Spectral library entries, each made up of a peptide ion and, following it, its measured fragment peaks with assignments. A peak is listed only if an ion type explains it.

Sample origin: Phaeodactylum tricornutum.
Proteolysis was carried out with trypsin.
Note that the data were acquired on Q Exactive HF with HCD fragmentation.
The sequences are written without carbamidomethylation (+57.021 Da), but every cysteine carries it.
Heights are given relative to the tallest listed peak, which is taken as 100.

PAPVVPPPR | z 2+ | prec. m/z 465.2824
pk 141.102 54 a2+
pk 158.093 17 y1-NH3+
pk 169.097 48 b2+
pk 175.119 100 y1+
pk 272.171 15 y2+
pk 369.226 26 y3+
pk 449.250 22 y4-NH3+
pk 565.346 77 y5+
pk 664.413 33 y6+
pk 761.469 57 y7+
Assignment confidence: confident, 99%

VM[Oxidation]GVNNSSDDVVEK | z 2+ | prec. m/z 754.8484
pk 129.102 48 y1-H2O+
pk 130.086 14 y1-NH3+
pk 147.113 36 y1+
pk 183.113 41 b2-CH4SO+
pk 240.135 34 b3-CH4SO+
pk 247.111 76 b2+
pk 258.144 44 y2-H2O+
pk 304.132 100 b3+
pk 375.218 53 y3+
pk 403.202 14 b4+
pk 474.290 29 y4+
pk 589.318 15 y5+
pk 791.367 19 y7+
pk 878.407 32 y8+
pk 992.448 21 y9+
pk 1089.464 13 y10-NH3+
pk 1106.498 42 y10+
pk 1262.583 40 y12+
Assignment confidence: confident, 99%